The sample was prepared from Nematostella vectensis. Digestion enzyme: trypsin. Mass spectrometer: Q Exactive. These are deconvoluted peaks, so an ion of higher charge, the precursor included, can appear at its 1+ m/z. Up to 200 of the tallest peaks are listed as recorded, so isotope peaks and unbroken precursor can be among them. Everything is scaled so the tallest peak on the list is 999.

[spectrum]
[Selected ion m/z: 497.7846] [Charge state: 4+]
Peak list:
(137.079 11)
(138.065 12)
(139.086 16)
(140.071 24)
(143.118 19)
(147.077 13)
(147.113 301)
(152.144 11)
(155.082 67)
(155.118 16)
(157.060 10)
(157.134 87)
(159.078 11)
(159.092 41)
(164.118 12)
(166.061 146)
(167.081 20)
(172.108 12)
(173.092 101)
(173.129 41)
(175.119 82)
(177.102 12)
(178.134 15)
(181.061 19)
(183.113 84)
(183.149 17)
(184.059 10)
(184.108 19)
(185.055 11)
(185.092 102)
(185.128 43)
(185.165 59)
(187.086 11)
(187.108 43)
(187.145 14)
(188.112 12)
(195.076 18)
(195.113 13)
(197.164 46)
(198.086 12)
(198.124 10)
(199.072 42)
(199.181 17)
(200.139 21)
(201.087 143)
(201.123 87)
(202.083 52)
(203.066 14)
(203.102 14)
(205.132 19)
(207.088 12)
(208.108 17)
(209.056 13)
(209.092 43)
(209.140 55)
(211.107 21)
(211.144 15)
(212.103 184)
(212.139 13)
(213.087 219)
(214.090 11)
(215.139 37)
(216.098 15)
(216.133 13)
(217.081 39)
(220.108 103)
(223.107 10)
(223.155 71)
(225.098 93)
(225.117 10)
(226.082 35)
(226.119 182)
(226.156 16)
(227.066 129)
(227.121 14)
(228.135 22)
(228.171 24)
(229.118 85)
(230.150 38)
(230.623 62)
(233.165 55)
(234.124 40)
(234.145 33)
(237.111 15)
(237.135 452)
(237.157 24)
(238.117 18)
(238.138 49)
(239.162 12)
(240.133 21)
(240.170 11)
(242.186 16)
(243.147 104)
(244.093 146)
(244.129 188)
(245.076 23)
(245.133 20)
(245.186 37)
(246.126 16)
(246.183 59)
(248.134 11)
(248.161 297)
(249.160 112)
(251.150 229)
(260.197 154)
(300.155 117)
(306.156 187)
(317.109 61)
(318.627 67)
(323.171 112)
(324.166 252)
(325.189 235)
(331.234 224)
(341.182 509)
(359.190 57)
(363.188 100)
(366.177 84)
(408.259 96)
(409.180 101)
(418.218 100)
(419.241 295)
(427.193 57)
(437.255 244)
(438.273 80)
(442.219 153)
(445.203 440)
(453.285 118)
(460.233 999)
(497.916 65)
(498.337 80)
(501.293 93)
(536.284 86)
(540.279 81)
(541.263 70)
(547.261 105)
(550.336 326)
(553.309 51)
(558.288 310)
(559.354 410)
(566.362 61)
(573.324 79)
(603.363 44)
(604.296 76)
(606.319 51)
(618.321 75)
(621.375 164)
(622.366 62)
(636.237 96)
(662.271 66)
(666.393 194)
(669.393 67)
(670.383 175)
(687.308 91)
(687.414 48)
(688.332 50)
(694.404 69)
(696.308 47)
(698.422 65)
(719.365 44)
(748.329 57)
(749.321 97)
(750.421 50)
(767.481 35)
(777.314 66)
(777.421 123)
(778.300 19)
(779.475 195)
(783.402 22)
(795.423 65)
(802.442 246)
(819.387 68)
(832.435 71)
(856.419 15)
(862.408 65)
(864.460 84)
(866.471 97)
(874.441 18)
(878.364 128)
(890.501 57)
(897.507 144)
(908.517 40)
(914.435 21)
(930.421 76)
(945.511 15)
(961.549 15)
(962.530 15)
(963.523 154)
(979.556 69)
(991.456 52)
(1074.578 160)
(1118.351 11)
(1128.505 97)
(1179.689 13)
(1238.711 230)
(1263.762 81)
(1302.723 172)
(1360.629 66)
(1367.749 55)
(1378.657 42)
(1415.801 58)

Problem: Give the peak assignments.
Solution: 248.161 y2 | 363.188 y3 | 230.623 y4++ | 573.324 y5 | 897.507 y8 | 1238.711 y12 | 1367.749 y13 | 237.135 b2 | 324.166 b3 | 437.255 b4 | 550.336 b5 | 621.375 b6 | 750.421 b7 | 864.460 b9 | 963.523 b10 | 1302.723 b13 | 1415.801 b14 | 230.150 y2-H2O | 173.092 y3-H2O++ | 306.156 b3-H2O | 419.241 b4-H2O | 603.363 b6-H2O | 945.511 b10-H2O | 209.140 a2 | 226.082 EGG-H2O internal | 244.093 EGG internal | 325.189 PNI internal | 341.182 PDK internal | 438.273 PNII internal | 453.285 KPNI internal | 238.138 b2 isotope

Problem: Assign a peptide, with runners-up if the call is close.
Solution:
* VHSIIAEGGVKPNIIPDKT, probability 99%

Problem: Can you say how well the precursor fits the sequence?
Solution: The m/z calculates to 497.7848, so the error is -0.5 ppm.